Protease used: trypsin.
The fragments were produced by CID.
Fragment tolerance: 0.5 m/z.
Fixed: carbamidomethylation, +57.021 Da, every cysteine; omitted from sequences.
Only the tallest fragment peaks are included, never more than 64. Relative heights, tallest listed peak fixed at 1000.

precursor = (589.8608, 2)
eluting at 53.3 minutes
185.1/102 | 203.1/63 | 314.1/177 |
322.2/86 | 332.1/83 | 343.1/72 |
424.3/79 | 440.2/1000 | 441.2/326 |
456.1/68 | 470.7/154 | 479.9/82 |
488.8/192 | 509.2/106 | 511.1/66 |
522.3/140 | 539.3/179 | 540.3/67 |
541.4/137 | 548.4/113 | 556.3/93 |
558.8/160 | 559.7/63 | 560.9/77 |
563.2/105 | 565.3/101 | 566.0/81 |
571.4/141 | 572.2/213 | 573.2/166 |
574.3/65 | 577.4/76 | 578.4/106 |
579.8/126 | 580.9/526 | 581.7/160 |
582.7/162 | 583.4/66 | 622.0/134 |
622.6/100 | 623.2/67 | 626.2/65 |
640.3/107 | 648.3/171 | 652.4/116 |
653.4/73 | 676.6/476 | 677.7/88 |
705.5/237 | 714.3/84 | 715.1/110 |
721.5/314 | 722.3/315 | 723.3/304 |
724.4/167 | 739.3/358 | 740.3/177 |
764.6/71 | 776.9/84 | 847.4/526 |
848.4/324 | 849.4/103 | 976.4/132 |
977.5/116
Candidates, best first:
1. LNDLALVPPVK (near certain, 99%)
Modifications: none; Monoisotopic mass: 1177.7071 Da; Mass error: -0.0 ppm; Explained intensity: 34%; Bonds covered: 4 of 10; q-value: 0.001; Stretches of unproven order: L1-L4, P8-K11
Fragment assignments: 440.2: y4 | 441.2: y4+i | 456.1: b4 | 509.2: b5-H2O | 522.3: y5-NH3 | 539.3: y5 | 540.3: y5+i | 580.9: precursor-H2O^2 | 623.2: b6-NH3 | 640.3: b6 | 652.4: y6 | 722.3: b7-NH3 | 739.3: b7 | 740.3: b7+i